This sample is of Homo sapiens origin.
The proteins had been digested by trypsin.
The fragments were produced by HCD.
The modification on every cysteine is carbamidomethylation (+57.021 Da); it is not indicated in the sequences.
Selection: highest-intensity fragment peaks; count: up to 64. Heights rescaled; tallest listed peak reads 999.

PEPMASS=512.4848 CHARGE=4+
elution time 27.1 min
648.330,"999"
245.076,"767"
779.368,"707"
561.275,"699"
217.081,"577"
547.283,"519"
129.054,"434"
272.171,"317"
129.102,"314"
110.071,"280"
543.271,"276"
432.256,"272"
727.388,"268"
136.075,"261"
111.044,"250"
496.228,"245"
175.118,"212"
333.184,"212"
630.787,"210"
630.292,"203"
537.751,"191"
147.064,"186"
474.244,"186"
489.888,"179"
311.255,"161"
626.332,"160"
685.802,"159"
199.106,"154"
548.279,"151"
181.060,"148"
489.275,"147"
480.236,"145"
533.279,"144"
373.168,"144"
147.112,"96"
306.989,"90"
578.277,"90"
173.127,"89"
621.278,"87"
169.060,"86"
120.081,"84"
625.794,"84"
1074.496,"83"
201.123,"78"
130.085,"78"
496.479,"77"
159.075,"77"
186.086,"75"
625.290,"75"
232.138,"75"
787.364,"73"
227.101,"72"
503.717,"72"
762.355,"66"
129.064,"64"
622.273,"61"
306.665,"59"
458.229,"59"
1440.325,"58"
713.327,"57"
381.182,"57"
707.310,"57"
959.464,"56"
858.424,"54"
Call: RPYGSPEGQ(deam)DTMTHNSLR - 75%; alternatively RPYGSPEGQDTMTHNSLR selected as M+1 - 25%
Deamidation and a 13C precursor both add about 1 Da.
Protein's organism: Homo sapiens
Annotation, assuming the first: 110.07 imm H, 136.08 imm Y, 175.12 y1, 474.24 b4, 480.24 y8 2+, 489.28 y4, 496.23 y13 3+, 533.28 a5, 537.75 y9 2+, 543.27 b5-H2O, 561.28 b5, 622.27 y11-NH3 2+, 626.33 y5, 630.79 y11 2+, 727.39 y6, 787.36 b7, 858.42 y7, 959.46 y8, 1074.50 y9